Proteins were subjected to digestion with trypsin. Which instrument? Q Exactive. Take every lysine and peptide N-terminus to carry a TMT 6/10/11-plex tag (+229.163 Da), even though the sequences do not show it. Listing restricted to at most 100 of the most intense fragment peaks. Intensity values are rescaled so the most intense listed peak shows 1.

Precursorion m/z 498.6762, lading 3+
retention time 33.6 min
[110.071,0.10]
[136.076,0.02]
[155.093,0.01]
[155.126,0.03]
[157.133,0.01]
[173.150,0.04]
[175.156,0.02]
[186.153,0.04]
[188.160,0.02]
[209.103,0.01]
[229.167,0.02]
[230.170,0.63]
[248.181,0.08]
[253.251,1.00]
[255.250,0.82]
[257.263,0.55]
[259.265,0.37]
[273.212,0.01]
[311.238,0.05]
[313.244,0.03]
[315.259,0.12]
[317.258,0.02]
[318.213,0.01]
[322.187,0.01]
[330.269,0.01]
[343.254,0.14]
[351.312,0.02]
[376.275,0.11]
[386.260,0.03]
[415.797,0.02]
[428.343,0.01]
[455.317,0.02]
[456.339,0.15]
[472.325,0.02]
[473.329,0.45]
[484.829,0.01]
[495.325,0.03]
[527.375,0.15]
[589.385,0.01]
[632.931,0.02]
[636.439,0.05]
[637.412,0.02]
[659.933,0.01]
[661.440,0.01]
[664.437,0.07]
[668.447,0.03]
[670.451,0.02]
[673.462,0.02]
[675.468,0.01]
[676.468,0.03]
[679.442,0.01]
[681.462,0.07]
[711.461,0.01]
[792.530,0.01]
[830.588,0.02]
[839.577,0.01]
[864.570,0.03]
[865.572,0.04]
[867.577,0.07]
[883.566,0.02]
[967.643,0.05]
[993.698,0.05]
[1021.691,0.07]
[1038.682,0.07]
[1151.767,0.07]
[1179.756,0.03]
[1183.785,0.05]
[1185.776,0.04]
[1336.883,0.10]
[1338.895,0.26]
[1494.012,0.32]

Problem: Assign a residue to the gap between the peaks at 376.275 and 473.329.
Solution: The residue mass of proline (P) is 97.053, which matches the gap of 97.054.

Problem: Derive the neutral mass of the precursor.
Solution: The calculation (m/z − 1.00728) × 3 returns 1493.007 Da.

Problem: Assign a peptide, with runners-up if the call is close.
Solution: LLAHKPK
ID confidence: 0.99
Alternative assignments: none in contention

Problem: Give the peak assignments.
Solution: y(1) = 376.275, y(2) = 473.329, y(3) = 830.588, y(3)(2+) = 415.797, y(4) = 967.643, y(5) = 1038.682, y(6) = 1151.767, b(1) = 343.254, b(2) = 456.339, b(3) = 527.375, b(4) = 664.437, b(5) = 1021.691, y(2)-H2O = 455.317, a(1) = 315.259, a(2) = 428.343, a(4) = 636.439, a(5) = 993.698, parent = 1494.012, internal LAH = 322.187, internal LAHK = 679.442, imm H = 110.071, cleaved tag = 230.170

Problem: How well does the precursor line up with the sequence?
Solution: We calculate m/z 498.6760, so the error is +0.4 ppm.

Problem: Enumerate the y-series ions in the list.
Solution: y1, y2, y3, y4, y5 and y6.

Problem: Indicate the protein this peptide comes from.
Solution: Enoyl reductase (ER) domain-containing protein (KIW84_012628, A0A9D5BI80, Pisum sativum), residues 134 to 140; the same sequence is also encoded elsewhere (other genes: 1).

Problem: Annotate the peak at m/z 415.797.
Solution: m/z 415.797 is labelled y(3)(2+), which refers to the last 3 residues (KPK), charge 2+.